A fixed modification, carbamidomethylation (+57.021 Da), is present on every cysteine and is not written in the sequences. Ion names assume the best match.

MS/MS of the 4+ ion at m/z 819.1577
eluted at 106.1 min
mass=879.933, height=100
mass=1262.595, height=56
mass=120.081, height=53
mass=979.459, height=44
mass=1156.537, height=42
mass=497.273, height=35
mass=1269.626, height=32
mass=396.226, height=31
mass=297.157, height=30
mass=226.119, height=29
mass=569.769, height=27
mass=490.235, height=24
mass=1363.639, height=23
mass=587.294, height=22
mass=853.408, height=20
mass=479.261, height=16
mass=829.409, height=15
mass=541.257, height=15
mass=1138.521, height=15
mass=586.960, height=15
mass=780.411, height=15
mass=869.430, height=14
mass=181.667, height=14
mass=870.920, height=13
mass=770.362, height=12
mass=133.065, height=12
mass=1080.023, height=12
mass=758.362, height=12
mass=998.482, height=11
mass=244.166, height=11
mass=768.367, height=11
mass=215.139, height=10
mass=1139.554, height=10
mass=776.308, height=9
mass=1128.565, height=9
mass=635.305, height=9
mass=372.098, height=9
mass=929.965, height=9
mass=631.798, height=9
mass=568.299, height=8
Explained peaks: 120.08: imm. F, 226.12: internal PQ, 244.17: y2, 297.16: internal PQA, 396.23: internal VPQA, 490.24: y9++, 497.27: internal PQAVT, 568.30: b5, 586.96: y16+++, 587.29: y16+++ iso1, 631.80: y11++, 758.36: y14-H2O++, 768.37: y7, 770.36: b7, 869.43: b8, 870.92: y16-H2O++, 879.93: y16++, 979.46: y9, 998.48: b9, 1138.52: b11-H2O, 1156.54: b11, 1262.60: y11, 1269.63: b12, 1363.64: y12
Top candidate: LPDELSDVETGLFVPQAVTPWPNGNDHTPK
Posterior probability: 90%
Modifications: none | Calculated monoisotopic mass: 3272.5990 Da | Share of listed intensity explained: 76% | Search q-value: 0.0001 | From protein: Probable multifunctional mycocerosic acid synthase membrane-associated Mas (mas, I6Y231) | Position in protein: 379-408 | Species: Mycobacterium tuberculosis | Precursor neutral mass: 3272.602 Da | Residues the ladder does not order: L1-L5, S6-D7, T10-G11, F13-V14, P15-V18, P20-W21, P22-N23, G24-T28, P29-K30

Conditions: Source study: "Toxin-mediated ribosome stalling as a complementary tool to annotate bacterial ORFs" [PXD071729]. The biological material was derived from Mycobacterium tuberculosis H37Rv. Protease: trypsin. What were the spectra measured on? Orbitrap Eclipse.